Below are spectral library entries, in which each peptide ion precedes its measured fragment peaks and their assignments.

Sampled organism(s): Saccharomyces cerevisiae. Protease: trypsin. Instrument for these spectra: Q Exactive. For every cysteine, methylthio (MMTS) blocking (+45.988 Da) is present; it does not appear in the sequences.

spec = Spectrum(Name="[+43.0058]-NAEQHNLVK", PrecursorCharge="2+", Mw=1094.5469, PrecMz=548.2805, productMz=np.array([84.045,84.081,86.097,87.056,101.071,102.055,110.072,115.050,129.102,130.086,143.117,147.112,158.056,158.092,175.119,186.087,215.139,216.134,229.093,246.181,310.138,313.113,370.687,398.150,398.648,431.236,469.754,473.306,526.777,534.806,610.364,643.314,720.265,721.390,737.292,738.423,740.366,768.388,833.350,867.467]), abundance=np.array([11.1,62.2,100.0,13.2,11.9,9.2,8.1,17.3,55.6,30.2,8.1,47.2,35.4,14.4,18.2,13.0,8.1,8.6,13.7,15.9,12.7,8.9,12.5,10.3,11.1,21.7,7.9,10.7,9.4,33.2,22.6,12.9,11.0,9.3,8.2,11.5,12.2,10.7,9.5,13.9]), annotation=["imm(E-H2O)","imm(K-NH3)","imm(L/I)","imm(N)","imm(Q)","imm(E)","imm(H)","","y_1-H2O","y_1-NH3","","y_1","b_1","","","","","","b_2","y_2","","","","","","","y_8^2","y_4","","","y_5","","b_6-NH3","y_6-NH3","b_6","y_6","","","b_7-NH3","y_7"])
Estimated probability: 85%